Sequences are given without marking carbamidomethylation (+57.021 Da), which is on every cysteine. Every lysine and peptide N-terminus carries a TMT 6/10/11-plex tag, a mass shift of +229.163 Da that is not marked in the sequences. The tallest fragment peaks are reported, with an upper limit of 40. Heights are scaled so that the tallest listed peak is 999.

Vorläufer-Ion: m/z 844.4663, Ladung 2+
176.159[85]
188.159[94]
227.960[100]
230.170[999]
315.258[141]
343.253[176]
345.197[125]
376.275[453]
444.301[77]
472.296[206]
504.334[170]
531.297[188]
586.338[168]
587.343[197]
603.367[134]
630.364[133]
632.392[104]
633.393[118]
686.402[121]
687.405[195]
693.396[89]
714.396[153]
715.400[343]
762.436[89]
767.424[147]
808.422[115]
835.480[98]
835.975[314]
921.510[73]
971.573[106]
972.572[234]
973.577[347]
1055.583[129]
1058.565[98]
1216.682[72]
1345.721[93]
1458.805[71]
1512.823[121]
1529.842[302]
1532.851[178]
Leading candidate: DVSVHIDTTDK, confident
PTMs: only the fixed ones
Calculated mass: 1686.9194 Da
Share of listed intensity explained: 34%
Bond coverage: 7 of 10
From protein: Staphylococcal nuclease domain-containing protein 1 (Tudor-SN, Q9W0S7)
Order not shown by the fragments: V2-S3, T8-D10
Fragment assignments: 230.17 = tag ion; 345.20 = b(1); 376.28 = y(1); 531.30 = b(3); 630.36 = b(4); 693.40 = y(4); 767.42 = b(5); 808.42 = y(5); 921.51 = y(6); 1058.57 = y(7)

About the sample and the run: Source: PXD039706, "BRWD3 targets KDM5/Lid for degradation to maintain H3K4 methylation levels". Source species: Drosophila melanogaster. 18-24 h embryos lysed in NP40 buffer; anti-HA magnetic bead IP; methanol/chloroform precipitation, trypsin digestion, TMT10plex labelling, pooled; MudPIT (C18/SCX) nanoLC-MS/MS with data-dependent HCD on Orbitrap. Digestion was done with trypsin. Precursors were fragmented using HCD; instrument: Orbitrap Fusion.